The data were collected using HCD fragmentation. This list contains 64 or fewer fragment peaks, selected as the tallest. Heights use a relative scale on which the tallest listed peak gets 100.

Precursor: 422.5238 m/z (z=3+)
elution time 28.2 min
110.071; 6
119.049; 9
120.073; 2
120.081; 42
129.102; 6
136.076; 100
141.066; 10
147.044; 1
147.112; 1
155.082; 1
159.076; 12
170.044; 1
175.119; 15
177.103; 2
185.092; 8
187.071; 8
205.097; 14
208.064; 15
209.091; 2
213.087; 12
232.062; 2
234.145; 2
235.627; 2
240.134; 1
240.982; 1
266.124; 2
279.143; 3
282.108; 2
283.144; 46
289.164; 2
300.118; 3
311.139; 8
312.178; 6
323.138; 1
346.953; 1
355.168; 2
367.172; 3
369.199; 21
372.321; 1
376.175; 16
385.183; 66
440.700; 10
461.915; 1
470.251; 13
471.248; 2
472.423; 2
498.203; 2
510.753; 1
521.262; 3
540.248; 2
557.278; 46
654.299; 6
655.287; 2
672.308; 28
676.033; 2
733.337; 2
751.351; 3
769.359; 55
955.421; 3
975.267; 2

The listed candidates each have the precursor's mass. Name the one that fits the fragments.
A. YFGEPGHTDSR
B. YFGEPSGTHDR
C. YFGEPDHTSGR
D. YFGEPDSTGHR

D.

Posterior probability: 0.99
Peak annotations:
175.119: y_1+
312.178: y_2+
369.199: y_3+
470.251: y_4+
235.627: y_4++
557.278: y_5+
279.143: y_5++
672.308: y_6+
769.359: y_7+
385.183: y_7++
955.421: y_9+
311.139: b_2+
540.248: y_5-NH3+
654.299: y_6-H2O+
751.351: y_7-H2O+
376.175: y_7-H2O++
440.700: y_8-H2O++
283.144: a_2+
141.066: internal TG-H2O
159.076: internal TG
177.103: internal FG-CO
185.092: internal PD-CO
187.071: internal GE
205.097: internal FG
213.087: internal PD
282.108: internal PDS-H2O
300.118: internal PDS
110.071: H immonium
120.081: F immonium
136.076: Y immonium